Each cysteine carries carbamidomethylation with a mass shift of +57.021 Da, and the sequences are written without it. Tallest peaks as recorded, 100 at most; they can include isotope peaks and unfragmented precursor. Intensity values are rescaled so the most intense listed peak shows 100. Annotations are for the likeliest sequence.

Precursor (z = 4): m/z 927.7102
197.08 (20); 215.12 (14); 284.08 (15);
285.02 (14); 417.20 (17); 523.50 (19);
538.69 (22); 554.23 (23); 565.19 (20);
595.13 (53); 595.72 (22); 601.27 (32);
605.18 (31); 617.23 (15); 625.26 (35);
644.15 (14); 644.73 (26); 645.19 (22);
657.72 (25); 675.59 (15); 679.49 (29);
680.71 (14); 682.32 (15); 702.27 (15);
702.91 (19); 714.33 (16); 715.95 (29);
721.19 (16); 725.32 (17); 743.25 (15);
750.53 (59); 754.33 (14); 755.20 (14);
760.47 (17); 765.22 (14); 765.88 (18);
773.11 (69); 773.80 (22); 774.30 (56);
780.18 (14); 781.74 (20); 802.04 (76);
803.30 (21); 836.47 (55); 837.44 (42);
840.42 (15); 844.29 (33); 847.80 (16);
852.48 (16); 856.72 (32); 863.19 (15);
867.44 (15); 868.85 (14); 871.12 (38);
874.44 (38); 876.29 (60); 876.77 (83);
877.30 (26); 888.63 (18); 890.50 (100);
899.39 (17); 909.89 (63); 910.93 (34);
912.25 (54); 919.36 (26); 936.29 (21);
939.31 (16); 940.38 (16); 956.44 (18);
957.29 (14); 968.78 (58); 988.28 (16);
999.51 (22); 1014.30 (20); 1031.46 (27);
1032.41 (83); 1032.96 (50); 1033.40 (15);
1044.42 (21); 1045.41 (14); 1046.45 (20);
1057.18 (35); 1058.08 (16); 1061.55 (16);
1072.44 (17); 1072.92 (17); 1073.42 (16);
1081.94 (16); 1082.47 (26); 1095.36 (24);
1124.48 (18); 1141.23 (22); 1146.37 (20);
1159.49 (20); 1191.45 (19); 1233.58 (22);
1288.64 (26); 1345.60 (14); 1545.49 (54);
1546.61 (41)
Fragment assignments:
mz,ion
197.08,b2-NH3+
417.20,y3+
523.50,y9++
538.69,b10++
554.23,y4+
625.26,y5+
645.19,b12++
702.27,b13++
721.19,y21+++
754.33,y6+
840.42,b8+
876.77,b17++
939.31,b9+
968.78,b19++
1032.41,b20++
1082.47,b21++
1124.48,y22++
1146.37,y10+
1233.58,y11+
1288.64,b12+
1545.49,y15+
1546.61,y15+ 13C
Rank 1: GRPTVEAEVHLVN[+0.9840]GSM[+15.9949]GLAQVPSGASTGSFEAHELR
Confidence: 0.95
Modified residues: deamidation on N13 and oxidation on M16 | Chemical formula: C157H251N47O55S | Error: +2.9 ppm | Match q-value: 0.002 | Protein: Enolase (eno, Q110V4) | Position in protein: 18-53 | Protein's organism: Trichodesmium erythraeum

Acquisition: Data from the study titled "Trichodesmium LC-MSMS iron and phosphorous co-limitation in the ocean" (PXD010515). Taxonomy: Trichodesmium erythraeum IMS101. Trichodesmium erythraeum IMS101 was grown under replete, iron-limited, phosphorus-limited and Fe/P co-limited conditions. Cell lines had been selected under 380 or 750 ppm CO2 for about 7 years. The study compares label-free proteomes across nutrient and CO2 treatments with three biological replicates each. The digest was prepared with trypsin. Instrument of acquisition: Orbitrap Fusion. Fragment masses are of low resolution, good to about 0.5 m/z.